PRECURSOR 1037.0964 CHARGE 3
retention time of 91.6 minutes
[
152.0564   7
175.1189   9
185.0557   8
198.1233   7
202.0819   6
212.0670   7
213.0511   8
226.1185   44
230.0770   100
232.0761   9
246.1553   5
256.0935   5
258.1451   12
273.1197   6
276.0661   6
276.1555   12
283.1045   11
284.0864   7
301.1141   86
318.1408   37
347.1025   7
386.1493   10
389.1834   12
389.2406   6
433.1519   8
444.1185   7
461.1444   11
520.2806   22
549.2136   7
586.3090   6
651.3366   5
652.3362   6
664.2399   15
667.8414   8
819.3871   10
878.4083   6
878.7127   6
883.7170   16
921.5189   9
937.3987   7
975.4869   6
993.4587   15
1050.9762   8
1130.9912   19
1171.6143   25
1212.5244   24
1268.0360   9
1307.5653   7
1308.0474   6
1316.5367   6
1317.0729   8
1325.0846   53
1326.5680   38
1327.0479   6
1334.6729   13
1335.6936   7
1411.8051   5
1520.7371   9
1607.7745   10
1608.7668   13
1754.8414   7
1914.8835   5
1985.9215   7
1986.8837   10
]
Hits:
1. DNAC(cam)PQYC(cam)DAC(cam)FSGEYPVRPSDMIEK: near certain, 99%
Calculated mass: 3108.2722 Da | Precursor error: -1.5 ppm | Share of listed intensity explained: 75% | Neutral mass: 3108.267 Da | Order taken from the database: D1-N2, P5-Q6, G14-E15, P17-V18, P20-D22, E25-K26
Fragment ions:
  198.1233 int(PQ-CO)
  202.0819 a2+
  212.0670 b2-H2O+
  213.0511 b2-NH3+
  226.1185 int(PQ)
  230.0770 b2+
  232.0761 int(AC(cam))
  258.1451 y2-H2O+
  273.1197 a3+
  276.0661 int(C(cam)D)
  276.1555 y2+
  283.1045 b3-H2O+
  284.0864 b3-NH3+
  301.1141 b3+
  347.1025 int(C(cam)DA)
  386.1493 int(C(cam)PQ)
  389.1834 int(PQY)
  389.2406 y3+
  433.1519 a4+
  444.1185 b4-NH3+
  461.1444 b4+
  520.2806 y4+
  549.2136 int(C(cam)PQY)
  586.3090 y10++
  664.2399 int(PQYC(cam)D)
  667.8414 y11++
  819.3871 y7+
  975.4869 y8+
  993.4587 y17++
  1050.9762 y18++
  1130.9912 y19++
  1171.6143 y10+
  1212.5244 y20++
  1268.0360 y21-NH3++
  1325.0846 y22++
  1334.6729 y11+
  1520.7371 y13+
  1607.7745 y14+
  1608.7668 y14+ 13C
  1754.8414 y15+
  1914.8835 y16+
  1985.9215 y17+

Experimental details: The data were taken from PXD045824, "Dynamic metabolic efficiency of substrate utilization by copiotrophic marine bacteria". The study covers Alteromonas macleodii and Ruegeria pomeroyi DSS-3. Protein extracts, tryptic digest; trap and C18 Reprosil-Gold nanoLC column, 190 min formic acid/acetonitrile gradient; Orbitrap Fusion, orbitrap MS1 at 240000 resolution, data-dependent ion-trap MS/MS, label-free. Recorded for this sample: strain: DSS-3; material: cells; medium: glucose + acetate. Enzyme used for proteolysis: trypsin. Instrument of acquisition: Orbitrap Fusion.